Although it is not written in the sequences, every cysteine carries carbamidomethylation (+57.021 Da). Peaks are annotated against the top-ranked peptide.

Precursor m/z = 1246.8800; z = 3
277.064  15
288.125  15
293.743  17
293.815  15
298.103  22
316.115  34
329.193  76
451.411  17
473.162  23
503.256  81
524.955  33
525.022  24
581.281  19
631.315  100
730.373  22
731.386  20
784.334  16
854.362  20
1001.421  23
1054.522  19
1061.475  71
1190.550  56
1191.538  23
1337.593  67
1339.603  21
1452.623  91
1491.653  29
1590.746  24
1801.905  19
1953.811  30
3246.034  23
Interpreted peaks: 329.193: y_3 | 503.256: y_5 | 631.315: y_6 | 730.373: y_7 | 854.362: b_8-H2O | 1001.421: b_9 | 1061.475: y_10 | 1190.550: y_11 | 1337.593: y_12 | 1452.623: y_13 | 1953.811: y_18
Peptide call: LDQEGDDVQ(+0.98)TAAEEVLADGDTLDFEDDTVQSSGPR (low) / LDQ(+0.98)EGDDVQTAAEEVLADGDTLDFEDDTVQSSGPR (very low) / LDQEGDDVQTAAEEVLADGDTLDFEDDTVQSSGPR as its M+1 isotope (very low)
From protein: Leucine-rich repeat flightless-interacting protein 1 (LRRFIP1, Q32MZ4)

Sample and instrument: The sample was taken from Homo sapiens. Sample conditions: material: erythroid cells differentiated from umbilical cord blood; fraction: SCX fraction 2; method: label-free, Q Exactive. Enzyme used for proteolysis: trypsin. For these spectra the fragmentation method was HCD.